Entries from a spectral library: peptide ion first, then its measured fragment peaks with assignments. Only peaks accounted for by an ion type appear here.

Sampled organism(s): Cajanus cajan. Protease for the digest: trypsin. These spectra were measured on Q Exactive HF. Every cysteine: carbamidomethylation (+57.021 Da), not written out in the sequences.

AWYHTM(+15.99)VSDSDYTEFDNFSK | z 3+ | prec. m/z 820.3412
- 136.076   1000 imm. Y
- 147.113   385 y1+
- 159.092   287 imm. W
- 230.129   123 a2+
- 234.145   445 y2+
- 258.124   164 b2+
- 370.172   114 y6-H2O++
- 377.145   128 int FDN
- 381.214   118 y3+
- 405.125   119 int SDSD
- 495.256   292 y4+
- 757.353   893 y6+
- 806.330   531 b6+
- 886.392   683 y7+
- 905.393   317 b7+
- 969.433   104 y8-H2O+
- 987.438   699 y8+
- 1107.446   135 b9+
- 1150.503   154 y9+
- 1245.521   144 b11-CH4SO+
- 1309.517   504 b11+
Estimated probability: 0.99

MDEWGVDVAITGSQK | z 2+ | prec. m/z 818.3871
- 130.086   158 y1-NH3+
- 147.113   204 y1+
- 159.091   453 imm. W
- 216.098   57 int SQ
- 217.081   48 int DE-CO
- 219.080   195 a2+
- 244.108   50 int WG
- 245.077   250 int DE
- 247.074   784 b2+
- 257.160   54 y2-H2O+
- 258.145   85 y2-NH3+
- 272.124   82 int GVD
- 275.171   66 y2+
- 286.139   156 int DVA
- 298.119   87 int EW-H2O
- 316.130   49 int EW
- 348.124   51 a3+
- 362.203   157 y3+
- 376.116   569 b3+
- 419.224   354 y4+
- 431.158   66 int DEW
- 458.203   179 int WGVD
- 488.176   85 int DEWG
- 502.261   59 y5-H2O+
- 520.272   931 y5+
- 534.200   58 a4+
- 562.199   62 b4+
- 619.220   86 b5+
- 633.357   435 y6+
- 704.392   612 y7+
- 803.464   321 y8+
- 918.489   864 y9+
- 1017.555   377 y10+
- 1074.578   1000 y11+
- 1260.650   281 y12+
Estimated probability: 0.99

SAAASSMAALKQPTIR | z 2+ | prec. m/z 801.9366
- 131.082   160 a2+
- 143.082   31 int AA
- 158.093   39 y1-NH3+
- 159.077   378 b2+
- 175.119   325 y1+
- 230.114   577 b3+
- 273.155   33 a4+
- 283.141   60 b4-H2O+
- 301.151   230 b4+
- 361.155   29 int SMAA
- 370.171   51 b5-H2O+
- 377.150   46 int ASSM
- 388.183   42 b5+
- 457.206   98 b6-H2O+
- 469.277   59 y4-NH3+
- 475.214   44 b6+
- 486.304   486 y4+
- 499.313   92 y9++
- 564.833   61 y10++
- 588.249   69 b7-H2O+
- 596.348   35 y5-H2O+
- 597.336   100 y5-NH3+
- 606.259   37 b7+
- 608.348   113 y11++
- 614.363   403 y5+
- 651.865   157 y12++
- 659.282   102 b8-H2O+
- 677.293   36 b8+
- 687.382   150 y13++
- 722.902   190 y14++
- 725.433   32 y6-NH3+
- 742.458   559 y6+
- 792.931   40 precursor-H2O++
- 855.543   538 y7+
- 926.579   781 y8+
- 997.616   1000 y9+
- 1128.657   516 y10+
- 1215.688   592 y11+
- 1302.722   756 y12+
- 1373.760   278 y13+
- 1444.800   51 y14+
Estimated probability: 0.99